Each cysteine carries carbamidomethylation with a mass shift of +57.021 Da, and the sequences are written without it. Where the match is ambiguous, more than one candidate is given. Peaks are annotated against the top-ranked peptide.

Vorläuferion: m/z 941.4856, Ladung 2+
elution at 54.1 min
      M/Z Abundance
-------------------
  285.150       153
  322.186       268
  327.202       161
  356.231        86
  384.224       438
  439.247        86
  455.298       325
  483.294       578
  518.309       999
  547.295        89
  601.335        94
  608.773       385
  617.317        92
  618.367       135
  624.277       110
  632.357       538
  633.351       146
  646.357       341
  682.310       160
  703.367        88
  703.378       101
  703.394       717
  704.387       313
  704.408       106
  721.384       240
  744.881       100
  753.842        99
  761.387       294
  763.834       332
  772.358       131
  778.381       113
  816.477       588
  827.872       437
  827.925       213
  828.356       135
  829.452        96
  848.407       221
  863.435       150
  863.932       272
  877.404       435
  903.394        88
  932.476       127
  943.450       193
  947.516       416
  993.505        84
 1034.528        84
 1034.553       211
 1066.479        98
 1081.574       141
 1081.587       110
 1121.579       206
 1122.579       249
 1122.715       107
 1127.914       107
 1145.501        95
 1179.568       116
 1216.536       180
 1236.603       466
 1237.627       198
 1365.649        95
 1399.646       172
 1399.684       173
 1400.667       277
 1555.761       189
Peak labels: 322.186 = y2 +FR, 518.309 = y4 +PV, 632.357 = y5 +N, 703.394 = y6 +A, 816.477 = y7 +I, 947.516 = y8 +M, 1034.553 = y9 +S, 1121.579 = y10 +S, 1236.603 = y11 +D, 1399.684 = y12 +Y, 1555.761 = y14 +GV, 778.381 = y14(2+), 827.925 = y15(2+) +V, 863.435 = y16(2+) +A, 327.202 = b4, 384.224 = b5 +G, 483.294 = b6 +V, 646.357 = b7 +Y, 761.387 = b8 +D, 848.407 = b9 +S, 1066.479 = b11 +SM, 1179.568 = b12 +I, 356.231 = a5, 455.298 = a6, 932.476 = precursor-H2O(2+), 863.932 = y16(2+) iso1, 1122.579 = y10 iso1
Peptide matches:
1. GVAVGVYDSSMIANPVFR, 0.99
Modifications: none; Error: +5.9 ppm; Matched intensity: 59%; Protein match: Tetrahedral aminopeptidase (NEF87_002436, A0ABY6HRL5); Position in protein: 275-292; Neutral mass: 1880.957 Da; Order not fixed by the main ion series: G1-V2, P15-V16, F17-R18

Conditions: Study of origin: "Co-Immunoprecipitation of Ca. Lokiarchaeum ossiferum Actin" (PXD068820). The sample is from Candidatus Lokiarchaeum ossiferum. Recorded for this sample: material: formaldehyde-crosslinked cell lysate; treatment: IgG beads (control); extract: immunoprecipitation, on-bead digest. Cleaved with trypsin. Analysis was carried out on timsTOF HT.